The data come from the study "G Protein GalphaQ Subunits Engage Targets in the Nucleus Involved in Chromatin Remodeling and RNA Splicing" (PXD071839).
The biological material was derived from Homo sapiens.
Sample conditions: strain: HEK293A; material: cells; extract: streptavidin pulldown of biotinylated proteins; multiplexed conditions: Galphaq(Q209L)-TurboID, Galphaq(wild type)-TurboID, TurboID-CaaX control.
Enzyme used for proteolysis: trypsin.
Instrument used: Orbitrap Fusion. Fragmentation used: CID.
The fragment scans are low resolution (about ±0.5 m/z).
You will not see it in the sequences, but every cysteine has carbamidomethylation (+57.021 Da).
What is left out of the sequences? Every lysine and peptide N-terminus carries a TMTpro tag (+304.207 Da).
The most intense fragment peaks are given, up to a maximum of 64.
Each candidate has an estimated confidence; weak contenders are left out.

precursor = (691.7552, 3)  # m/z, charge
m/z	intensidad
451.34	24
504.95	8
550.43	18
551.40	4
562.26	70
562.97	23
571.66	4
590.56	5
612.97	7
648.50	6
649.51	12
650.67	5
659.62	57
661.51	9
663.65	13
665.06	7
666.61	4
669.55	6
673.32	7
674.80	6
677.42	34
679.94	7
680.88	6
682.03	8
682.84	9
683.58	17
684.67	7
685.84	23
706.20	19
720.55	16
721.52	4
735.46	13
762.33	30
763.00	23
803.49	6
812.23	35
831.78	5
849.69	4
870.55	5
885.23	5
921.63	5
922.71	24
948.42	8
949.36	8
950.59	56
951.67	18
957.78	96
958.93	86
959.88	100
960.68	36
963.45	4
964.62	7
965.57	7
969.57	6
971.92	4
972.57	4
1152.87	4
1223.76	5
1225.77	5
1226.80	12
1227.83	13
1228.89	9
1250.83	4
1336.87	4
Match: KSPSDTEGLVK - 0.99
Modified residues: only the fixed ones
Chemical formula: C73[13C]21H160N16[15N]6O28
Error: +6.7 ppm
Matched intensity: 35%
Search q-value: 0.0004
Taxon: Homo sapiens
Precursor neutral mass: 2072.244 Da
Peak labels:
562.26  b5(2+)
950.59  y6
812.23  b10(2+)
677.42  b7(2+)
762.33  b9(2+)
451.34  y1
685.84  precursor-18(3+)
706.20  b8(2+)
951.67  y6 M+1
550.43  y2
720.55  y4
663.65  y3
504.95  b4(2+)
612.97  b6(2+)
921.63  b3
721.52  y4 M+1
551.40  y2 M+1
849.69  y5